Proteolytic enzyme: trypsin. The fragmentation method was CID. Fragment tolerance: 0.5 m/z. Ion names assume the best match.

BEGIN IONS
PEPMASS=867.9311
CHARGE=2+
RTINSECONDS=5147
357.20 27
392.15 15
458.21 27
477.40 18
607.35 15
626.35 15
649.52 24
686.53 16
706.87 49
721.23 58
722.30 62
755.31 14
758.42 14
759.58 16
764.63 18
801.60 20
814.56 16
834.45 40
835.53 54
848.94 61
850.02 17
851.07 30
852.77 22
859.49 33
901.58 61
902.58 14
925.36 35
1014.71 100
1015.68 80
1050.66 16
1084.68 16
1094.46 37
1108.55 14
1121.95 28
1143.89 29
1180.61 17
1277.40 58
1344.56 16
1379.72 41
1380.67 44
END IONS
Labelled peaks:
1014.71: y9
1015.68: y9 iso1
901.58: y8
721.23: b7
1277.40: b12
706.87: y13++
834.45: b8
1143.89: y10
458.21: y4
357.20: y3
649.52: y12++
686.53: y6
902.58: y8 iso1
Peptide call: [-17.0265]-QPNDPGELTNEVTPIK
Confidence in the match: low
Other possibilities: [-17.0265]-QPNDPGEITNEVTPIK [low]
The I/L forms fit the peaks equally well.
Neutral mass: 1733.848 Da